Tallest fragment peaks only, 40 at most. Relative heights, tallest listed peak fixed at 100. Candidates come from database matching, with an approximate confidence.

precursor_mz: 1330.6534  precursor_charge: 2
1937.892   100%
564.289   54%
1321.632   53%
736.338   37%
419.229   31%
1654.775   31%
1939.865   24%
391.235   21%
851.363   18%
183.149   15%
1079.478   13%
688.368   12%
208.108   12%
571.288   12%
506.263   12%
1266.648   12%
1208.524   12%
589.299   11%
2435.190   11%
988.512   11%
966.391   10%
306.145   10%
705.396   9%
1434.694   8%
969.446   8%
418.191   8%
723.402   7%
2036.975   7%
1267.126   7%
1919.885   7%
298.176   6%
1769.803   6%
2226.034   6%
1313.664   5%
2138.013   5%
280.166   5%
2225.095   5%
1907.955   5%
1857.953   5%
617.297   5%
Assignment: QPPLSTVPADGYILELDDGN[Deamidated]GGQFR
Reliability: near certain
Alternatives: none
Modified residues: deamidation on N20; Mass error: +5.9 ppm; Bonds covered: 13 of 24; Observed mass: 2659.292 Da; Residues whose order the peaks leave open: Q1-P2, P3-S5, P8-A9, G11-Y12, G19-N20, G21-R25
Identified fragments: 564.289 [y5], 736.338 [y7 +GN[Deamidated]], 851.363 [y8 +D], 966.391 [y9 +D], 1079.478 [y10 +L], 1208.524 [y11 +E], 1434.694 [y13 +IL], 1654.775 [y15 +GY], 1769.803 [y16 +D], 1937.892 [y18 +PA], 969.446 [y18 2+], 2036.975 [y19 +V], 2138.013 [y20 +T], 2435.190 [y23 +PLS], 723.402 [b7], 1919.885 [y18-H2O], 208.108 [b2-H2O], 306.145 [b3-NH3], 419.229 [b4-NH3], 506.263 [b5-NH3], 705.396 [b7-H2O], 988.512 [b10-H2O], 1907.955 [b18-NH3], 1321.632 [prec-H2O 2+], 280.166 [int. PLS-H2O], 298.176 [int. PLS], 617.297 [int. PADGYI]

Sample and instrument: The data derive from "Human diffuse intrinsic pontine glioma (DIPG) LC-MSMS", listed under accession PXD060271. The biological material was derived from Homo sapiens. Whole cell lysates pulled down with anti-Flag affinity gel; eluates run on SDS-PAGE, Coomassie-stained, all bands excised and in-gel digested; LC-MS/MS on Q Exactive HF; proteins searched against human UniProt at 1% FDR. The proteins underwent trypsin digestion. Instrument and fragmentation method: Q Exactive HF, HCD.